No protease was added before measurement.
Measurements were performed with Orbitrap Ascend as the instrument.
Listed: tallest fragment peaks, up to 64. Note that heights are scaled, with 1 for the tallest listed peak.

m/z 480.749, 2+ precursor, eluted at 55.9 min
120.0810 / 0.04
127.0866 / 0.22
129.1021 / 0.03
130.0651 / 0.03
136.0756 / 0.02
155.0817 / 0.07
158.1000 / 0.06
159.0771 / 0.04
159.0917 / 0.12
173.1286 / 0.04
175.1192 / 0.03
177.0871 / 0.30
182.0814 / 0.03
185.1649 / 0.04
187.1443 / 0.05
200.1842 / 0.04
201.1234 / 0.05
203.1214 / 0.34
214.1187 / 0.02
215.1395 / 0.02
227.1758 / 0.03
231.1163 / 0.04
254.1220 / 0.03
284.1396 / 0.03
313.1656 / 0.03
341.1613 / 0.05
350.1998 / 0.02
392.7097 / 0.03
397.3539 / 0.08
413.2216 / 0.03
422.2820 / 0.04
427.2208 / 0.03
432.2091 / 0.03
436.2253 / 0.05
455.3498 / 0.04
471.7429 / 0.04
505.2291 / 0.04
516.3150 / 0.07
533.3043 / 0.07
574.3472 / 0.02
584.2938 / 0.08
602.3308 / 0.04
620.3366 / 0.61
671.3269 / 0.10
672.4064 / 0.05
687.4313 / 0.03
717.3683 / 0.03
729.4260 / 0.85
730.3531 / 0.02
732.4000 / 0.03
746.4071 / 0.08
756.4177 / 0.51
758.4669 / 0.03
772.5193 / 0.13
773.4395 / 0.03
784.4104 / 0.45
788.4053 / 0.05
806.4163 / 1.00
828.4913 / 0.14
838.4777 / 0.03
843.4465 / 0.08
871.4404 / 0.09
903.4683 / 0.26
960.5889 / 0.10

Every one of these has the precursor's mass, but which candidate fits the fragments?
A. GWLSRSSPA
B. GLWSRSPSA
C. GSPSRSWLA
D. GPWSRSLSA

D

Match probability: 0.99
Identified fragments: 127.0866 is a(2), 155.0817 is b(2), 159.0771 is y(2)-H2O, 159.0917 is imm(W), 173.1286 is internal SL-CO, 177.0871 is y(2), 201.1234 is internal SL, 284.1396 is b(5)-NH3²⁺, 313.1656 is a(3), 341.1613 is b(3), 392.7097 is b(7)²⁺, 427.2208 is b(8)-H2O²⁺, 436.2253 is b(8)²⁺, 471.7429 is parent-H2O²⁺, 533.3043 is y(5), 584.2938 is b(5), 602.3308 is y(6)-H2O, 620.3366 is y(6), 671.3269 is b(6), 756.4177 is a(7), 784.4104 is b(7), 788.4053 is y(7)-H2O, 806.4163 is y(7), 843.4465 is a(8), 871.4404 is b(8), 903.4683 is y(8)
Likely interfering peptide: MVGGVLVER, charge 2, m/z 480.27; its peaks: 175.1192 is y(1), 231.1163 is b(2), 516.3150 is y(4), 672.4064 is y(6), 729.4260 is y(7), 828.4913 is y(8)